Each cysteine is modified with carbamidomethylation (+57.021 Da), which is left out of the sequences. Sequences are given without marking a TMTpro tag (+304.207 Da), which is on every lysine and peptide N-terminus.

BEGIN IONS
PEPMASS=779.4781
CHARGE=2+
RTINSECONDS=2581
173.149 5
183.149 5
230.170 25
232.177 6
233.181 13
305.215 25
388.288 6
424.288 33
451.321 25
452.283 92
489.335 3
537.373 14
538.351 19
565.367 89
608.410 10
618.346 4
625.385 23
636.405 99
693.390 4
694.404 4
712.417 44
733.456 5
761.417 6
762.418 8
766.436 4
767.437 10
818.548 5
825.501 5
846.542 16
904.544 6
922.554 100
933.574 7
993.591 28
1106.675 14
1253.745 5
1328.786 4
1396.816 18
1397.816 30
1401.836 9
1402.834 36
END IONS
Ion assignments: 451.321 y1 +K; 538.351 y2 +S; 625.385 y3 +S; 712.417 y4 +S; 825.501 y5 +I; 922.554 y6 +P; 993.591 y7 +A; 1106.675 y8 +L; 452.283 b1 +F; 565.367 b2 +L; 636.405 b3 +A; 733.456 b4 +P; 846.542 b5 +I; 933.574 b6 +S; 694.404 y4-H2O; 904.544 y6-H2O; 424.288 a1; 537.373 a2; 608.410 a3; 818.548 a5; 305.215 cleaved tag
Best candidate: FLAPISSSK
Confidence: 0.99
Other candidates: none close
Elemental formula: C60[13C]14H122N12[15N]4O19
Calculated mass: 1556.9423 Da
Mass error: -0.4 ppm
Cleavages seen: 8 of 8
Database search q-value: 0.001
Protein match: Protein arginine N-methyltransferase 5 (PRMT5, O14744)
Taxon: Homo sapiens
Observed mass: 1556.942 Da
Cleavage: one end was not made by the enzyme

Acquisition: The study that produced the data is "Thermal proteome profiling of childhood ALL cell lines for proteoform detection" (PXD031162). Sample organism: Homo sapiens. Thermal proteome profiling of 20 childhood B cell precursor acute lymphoblastic leukemia cell lines was used to detect functional proteoform groups from peptide melting curves and to link proteoform thermal stability to drug sensitivity. Each TMTpro 16-plex set combines eight heating temperatures (41–63 °C) of two cell lines and was deeply fractionated by HiRIEF before LC-MS/MS. For digestion, trypsin was used. Fragmentation was carried out by HCD, with Q Exactive HF as the instrument.